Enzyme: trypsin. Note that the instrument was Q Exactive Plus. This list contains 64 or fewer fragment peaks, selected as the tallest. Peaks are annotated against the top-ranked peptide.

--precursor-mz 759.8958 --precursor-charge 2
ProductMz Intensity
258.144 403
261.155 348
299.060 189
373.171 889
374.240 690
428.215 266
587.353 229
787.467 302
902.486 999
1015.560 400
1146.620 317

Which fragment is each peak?
261.155 -> y2 +NK, 374.240 -> y3 +I, 587.353 -> y5 +NV, 787.467 -> y7 +SL, 902.486 -> y8 +D, 1146.620 -> y10 +ML, 258.144 -> b3 +SGL, 373.171 -> b4 +D

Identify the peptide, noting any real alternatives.
SGLDMLDSLNVINK
Match confidence: firm, 99%

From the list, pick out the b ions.
b3 and b4.

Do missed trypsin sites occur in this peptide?
None were missed.

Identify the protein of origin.
Geranylgeranyl transferase type-1 subunit beta (XELAEV_18007995mg, A0A974E2Y0), residues 51 to 64 (shared; other genes: 3).

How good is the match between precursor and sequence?
Since the calculated m/z is 759.8952, the error works out to +0.7 ppm.